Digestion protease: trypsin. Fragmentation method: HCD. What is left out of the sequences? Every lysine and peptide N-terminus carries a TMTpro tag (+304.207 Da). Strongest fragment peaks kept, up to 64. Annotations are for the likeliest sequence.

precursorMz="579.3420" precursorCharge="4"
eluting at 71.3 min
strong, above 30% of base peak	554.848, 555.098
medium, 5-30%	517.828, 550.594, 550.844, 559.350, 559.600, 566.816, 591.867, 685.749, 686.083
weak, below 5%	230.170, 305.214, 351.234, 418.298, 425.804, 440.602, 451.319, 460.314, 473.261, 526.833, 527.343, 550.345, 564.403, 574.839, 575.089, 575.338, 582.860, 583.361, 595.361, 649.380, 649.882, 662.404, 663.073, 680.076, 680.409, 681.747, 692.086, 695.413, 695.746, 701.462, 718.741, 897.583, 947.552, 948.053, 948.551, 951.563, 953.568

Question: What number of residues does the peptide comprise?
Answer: Number of residues: 11.

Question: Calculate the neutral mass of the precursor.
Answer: That works out to 2313.339 Da: (m/z − 1.00728) × 4.

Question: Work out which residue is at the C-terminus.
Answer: K, that is, lysine.

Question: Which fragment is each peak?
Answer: y1 +K = 451.32; y2 +I = 564.40; y3 +H = 701.46; y3++ = 351.23; y5 +PV = 897.58; y6++ +R = 527.34; y7++ +E = 591.87; y8++ +D = 649.38; b1 +L = 418.30; b2++ +K = 425.80; b4++ +S(+79.97)D = 566.82; b6+++ +ER = 473.26; y7-H2O++ = 582.86; b3-H3PO4++ = 460.31; b4-H3PO4++ = 517.83; parent-H3PO4++++ = 554.85; parent-H2O++++ = 574.84; parent-NH3++++ = 575.09; tag ion = 305.21; parent-H3PO4++++ 13C = 555.10; parent-NH3++++ 13C = 575.34; y7-H2O++ 13C = 583.36; y8++ 13C = 649.88

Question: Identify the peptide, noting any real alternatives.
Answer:
  LKS(+79.97)DERPVHIK (confident)